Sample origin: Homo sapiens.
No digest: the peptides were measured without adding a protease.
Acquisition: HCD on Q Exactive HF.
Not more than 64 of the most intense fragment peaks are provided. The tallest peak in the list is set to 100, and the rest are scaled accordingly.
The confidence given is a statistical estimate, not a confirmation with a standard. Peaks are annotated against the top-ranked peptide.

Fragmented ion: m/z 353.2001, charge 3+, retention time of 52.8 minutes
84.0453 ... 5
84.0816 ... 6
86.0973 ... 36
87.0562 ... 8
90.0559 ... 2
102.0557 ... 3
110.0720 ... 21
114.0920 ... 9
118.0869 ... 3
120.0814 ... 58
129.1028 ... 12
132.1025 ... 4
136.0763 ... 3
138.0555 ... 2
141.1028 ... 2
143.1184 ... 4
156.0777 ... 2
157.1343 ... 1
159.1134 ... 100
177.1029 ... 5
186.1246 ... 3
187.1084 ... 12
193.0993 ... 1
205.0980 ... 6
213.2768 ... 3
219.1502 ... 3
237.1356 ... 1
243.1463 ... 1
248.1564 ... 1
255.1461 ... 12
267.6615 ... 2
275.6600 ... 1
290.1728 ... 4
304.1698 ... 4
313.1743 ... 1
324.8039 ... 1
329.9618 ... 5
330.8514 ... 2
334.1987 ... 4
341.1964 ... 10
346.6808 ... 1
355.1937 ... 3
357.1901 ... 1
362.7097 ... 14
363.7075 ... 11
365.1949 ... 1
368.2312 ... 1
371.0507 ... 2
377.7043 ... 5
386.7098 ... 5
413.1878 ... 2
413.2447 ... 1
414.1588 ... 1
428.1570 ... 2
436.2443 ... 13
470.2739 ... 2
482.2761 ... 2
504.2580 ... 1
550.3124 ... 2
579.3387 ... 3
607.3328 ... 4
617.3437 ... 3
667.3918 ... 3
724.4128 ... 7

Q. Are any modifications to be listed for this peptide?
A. No modifications to list.

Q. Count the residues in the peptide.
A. A total of 10 residues.

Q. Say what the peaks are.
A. y1+ +V = 118.09 | y2+ +H = 255.15 | y3+ +I = 368.23 | y4+ +N = 482.28 | y6+ +GK = 667.39 | y6++ = 334.20 | y7+ +G = 724.41 | y7++ = 362.71 | y8++ +F = 436.24 | b2+ +SV = 187.11 | y2-H2O+ = 237.14 | a2+ = 159.11 | int. FG-CO = 177.10 | int. GK = 186.12 | int. FG = 205.10 | int. KN = 243.15 | int. GGKN = 357.19 | int. NIH = 365.19 | immonium K-NH3 = 84.08 | immonium L/I = 86.10 | immonium N = 87.06 | immonium H = 110.07 | immonium F = 120.08

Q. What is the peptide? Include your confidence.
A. SVFGGKNIHV
Certainty: 0.99
Other candidates: none in contention

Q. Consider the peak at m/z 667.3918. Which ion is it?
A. m/z 667.3918: y6+, the last 6 residues (GKNIHV), charge 1+.

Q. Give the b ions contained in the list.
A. b2.

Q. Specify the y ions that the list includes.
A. y1, y2, y3, y4, y6, y7 and y8.